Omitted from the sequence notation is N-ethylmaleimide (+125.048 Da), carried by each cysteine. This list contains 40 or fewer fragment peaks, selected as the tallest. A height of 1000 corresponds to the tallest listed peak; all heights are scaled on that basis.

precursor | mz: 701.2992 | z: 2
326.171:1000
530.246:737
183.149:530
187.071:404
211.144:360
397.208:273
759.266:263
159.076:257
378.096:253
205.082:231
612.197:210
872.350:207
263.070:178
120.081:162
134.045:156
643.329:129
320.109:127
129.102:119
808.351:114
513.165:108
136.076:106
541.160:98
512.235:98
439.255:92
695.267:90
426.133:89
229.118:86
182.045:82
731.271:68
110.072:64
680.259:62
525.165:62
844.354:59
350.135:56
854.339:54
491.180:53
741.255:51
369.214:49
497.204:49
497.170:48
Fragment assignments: y1 +D (134.045) | y2 +A (205.082) | y3 +D (320.109) | y5 +PI (530.246) | y6 +L (643.329) | b2 +DM(+15.99) (263.070) | b3 +D (378.096) | b4 +Y (541.160) | b5 +A (612.197) | b6 +F (759.266) | b7 +L (872.350) | y2-H2O (187.071) | y5-H2O (512.235) | b6-CH4SO (695.267) | b6-H2O (741.255) | b7-CH4SO (808.351) | b7-H2O (854.339) | a4 (513.165) | a6 (731.271) | a7 (844.354) | int LP-CO (183.149) | int LP (211.144) | int ID (229.118) | int PID (326.171) | int DYA (350.135) | int PIDA (397.208) | int M(+15.99)DY (426.133) | int LPID (439.255) | int M(+15.99)DYA (497.170) | int DYAF (497.204) | imm. F (120.081) | imm. Y (136.076)
Candidate: DM(+15.99)DYAFLPIDAD - 99%
Mods: oxidation on M2
Elemental formula: C62H88N12O23S
Mass error: +2.3 ppm
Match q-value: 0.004
Protein match: Vitellogenin-6 (vit-6, P18948)
Protein's organism: Caenorhabditis elegans
Neutral mass: 1400.584 Da
Termini: one end was not made by the enzyme

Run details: In terms of species, the sample is from Caenorhabditis elegans. Recorded for this sample: material: whole worms; genotype: wild type; time: day 5 of adulthood; extract: diGly (K-ε-GG) peptide enrichment; treatment: vector RNAi (control). The protease used was trypsin. The fragmentation method was HCD, and the measurements were made on Q Exactive HF.